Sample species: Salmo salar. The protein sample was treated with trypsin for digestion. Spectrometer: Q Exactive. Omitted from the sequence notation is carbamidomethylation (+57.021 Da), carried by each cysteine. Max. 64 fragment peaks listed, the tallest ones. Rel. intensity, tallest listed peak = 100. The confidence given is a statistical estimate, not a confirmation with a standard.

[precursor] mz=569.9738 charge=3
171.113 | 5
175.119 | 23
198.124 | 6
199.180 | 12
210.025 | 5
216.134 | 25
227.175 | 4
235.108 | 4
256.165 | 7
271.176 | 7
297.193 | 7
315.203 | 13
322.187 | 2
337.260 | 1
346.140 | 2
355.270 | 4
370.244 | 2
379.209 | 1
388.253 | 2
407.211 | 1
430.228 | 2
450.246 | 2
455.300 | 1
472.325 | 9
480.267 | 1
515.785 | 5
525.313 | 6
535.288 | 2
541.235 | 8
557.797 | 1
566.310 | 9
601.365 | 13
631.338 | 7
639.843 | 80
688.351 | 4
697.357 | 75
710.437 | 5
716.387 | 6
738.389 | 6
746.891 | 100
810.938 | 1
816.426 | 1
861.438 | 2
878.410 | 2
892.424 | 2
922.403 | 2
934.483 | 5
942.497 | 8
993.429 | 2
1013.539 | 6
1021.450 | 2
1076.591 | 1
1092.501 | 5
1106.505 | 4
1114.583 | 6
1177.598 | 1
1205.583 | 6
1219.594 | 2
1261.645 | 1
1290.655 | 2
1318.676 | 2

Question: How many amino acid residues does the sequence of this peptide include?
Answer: Number of residues: 15.

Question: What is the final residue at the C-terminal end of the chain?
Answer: Arginine, written R.

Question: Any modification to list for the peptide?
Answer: No.

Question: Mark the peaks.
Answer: 175.119 is y1 +R, 472.325 is y4 +AII, 601.365 is y5 +E, 716.387 is y6 +D, 480.267 is y8^2 +SR, 515.785 is y9^2 +A, 566.310 is y10^2 +T, 639.843 is y11^2 +F, 697.357 is y12^2 +D, 746.891 is y13^2 +V, 810.938 is y14^2 +K, 216.134 is b2 +SK, 315.203 is b3 +V, 430.228 is b4 +D, 271.176 is y2-NH3, 455.300 is y4-NH3, 942.497 is y8-NH3, 1013.539 is y9-NH3, 1114.583 is y10-NH3, 557.797 is y10-NH3^2, 1261.645 is y11-NH3, 688.351 is y12-H2O^2, 198.124 is b2-H2O, 297.193 is b3-H2O, 199.180 is internal II-CO, 227.175 is internal II

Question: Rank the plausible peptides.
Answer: SKVDFTASRDEAIIR (prob. 0.99)